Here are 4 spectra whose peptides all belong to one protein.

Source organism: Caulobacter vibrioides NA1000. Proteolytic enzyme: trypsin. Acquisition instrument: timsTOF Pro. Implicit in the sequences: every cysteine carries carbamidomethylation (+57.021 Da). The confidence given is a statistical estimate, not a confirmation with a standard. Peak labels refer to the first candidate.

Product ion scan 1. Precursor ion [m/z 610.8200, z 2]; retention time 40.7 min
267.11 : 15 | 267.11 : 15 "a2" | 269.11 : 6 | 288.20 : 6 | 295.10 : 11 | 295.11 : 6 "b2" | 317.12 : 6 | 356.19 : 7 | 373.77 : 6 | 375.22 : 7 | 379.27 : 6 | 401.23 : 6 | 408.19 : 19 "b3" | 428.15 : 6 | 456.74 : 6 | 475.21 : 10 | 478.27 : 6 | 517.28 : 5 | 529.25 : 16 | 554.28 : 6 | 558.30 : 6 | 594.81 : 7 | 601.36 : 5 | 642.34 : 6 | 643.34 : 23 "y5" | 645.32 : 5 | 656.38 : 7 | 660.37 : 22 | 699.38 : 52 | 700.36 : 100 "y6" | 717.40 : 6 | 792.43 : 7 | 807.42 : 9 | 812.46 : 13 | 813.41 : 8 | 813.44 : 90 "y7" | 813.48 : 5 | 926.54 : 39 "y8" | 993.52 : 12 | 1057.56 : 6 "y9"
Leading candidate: YMLIGIEPQ(deam)R - 95%

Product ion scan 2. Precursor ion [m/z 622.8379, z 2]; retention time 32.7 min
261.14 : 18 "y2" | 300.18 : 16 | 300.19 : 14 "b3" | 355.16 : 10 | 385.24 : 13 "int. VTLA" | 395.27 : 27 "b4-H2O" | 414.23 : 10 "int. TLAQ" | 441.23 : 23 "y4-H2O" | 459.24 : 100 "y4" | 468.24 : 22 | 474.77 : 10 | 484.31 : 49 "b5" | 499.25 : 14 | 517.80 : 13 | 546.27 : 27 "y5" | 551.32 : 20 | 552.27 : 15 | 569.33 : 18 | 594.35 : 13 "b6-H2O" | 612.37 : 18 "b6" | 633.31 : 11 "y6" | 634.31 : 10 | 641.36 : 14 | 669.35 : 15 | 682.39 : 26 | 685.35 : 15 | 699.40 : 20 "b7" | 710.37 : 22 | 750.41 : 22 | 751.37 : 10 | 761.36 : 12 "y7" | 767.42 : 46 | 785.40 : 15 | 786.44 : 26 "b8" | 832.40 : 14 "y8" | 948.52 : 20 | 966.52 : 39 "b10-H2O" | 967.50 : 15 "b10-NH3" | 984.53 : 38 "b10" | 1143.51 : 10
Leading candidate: VVTLAQSSPTLE - 99%

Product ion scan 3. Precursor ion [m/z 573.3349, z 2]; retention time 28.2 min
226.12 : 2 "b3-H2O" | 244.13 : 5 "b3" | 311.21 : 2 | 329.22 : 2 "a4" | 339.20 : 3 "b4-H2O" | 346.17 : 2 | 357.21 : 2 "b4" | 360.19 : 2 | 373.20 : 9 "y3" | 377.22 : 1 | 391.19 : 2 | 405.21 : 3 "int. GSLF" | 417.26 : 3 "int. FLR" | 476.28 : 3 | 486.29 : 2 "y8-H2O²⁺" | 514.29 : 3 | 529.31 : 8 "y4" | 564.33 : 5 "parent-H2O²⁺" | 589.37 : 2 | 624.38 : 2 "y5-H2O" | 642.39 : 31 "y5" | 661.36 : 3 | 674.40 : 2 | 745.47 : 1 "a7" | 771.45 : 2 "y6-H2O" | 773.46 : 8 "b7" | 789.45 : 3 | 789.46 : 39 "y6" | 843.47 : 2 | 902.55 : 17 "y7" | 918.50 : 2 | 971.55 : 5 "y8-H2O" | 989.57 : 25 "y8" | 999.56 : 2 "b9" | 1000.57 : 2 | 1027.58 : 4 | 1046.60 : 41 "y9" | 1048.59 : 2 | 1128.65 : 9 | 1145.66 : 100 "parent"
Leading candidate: VGSLFLRPEK - 99%

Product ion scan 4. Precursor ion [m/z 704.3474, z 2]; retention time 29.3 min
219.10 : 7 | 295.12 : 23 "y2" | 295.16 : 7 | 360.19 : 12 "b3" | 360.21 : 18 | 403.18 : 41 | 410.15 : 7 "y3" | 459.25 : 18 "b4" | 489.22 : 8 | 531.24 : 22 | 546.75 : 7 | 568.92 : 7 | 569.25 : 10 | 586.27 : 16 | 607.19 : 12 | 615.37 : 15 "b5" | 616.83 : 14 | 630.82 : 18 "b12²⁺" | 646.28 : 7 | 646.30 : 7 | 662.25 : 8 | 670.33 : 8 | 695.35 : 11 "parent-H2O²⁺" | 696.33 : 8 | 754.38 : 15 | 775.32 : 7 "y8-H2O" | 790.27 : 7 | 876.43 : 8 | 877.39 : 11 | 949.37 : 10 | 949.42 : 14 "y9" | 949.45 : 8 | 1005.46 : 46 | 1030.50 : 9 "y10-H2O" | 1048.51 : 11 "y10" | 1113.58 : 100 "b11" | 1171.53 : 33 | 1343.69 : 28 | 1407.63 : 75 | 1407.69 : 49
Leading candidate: M(ox)LVVRPAGSADFE - 99%

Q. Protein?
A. Arginine N-succinyltransferase, beta chain (CCNA_01678, A0A0H3CA03).

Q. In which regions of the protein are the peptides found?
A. MLVVRPAGSADFE (1-13), VVTLAQSSPTLE (91-102), VGSLFLRPEK (122-131), YMLIGIEPQR (145-154).

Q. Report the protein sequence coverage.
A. Coverage: 45 of 334 residues, 13%.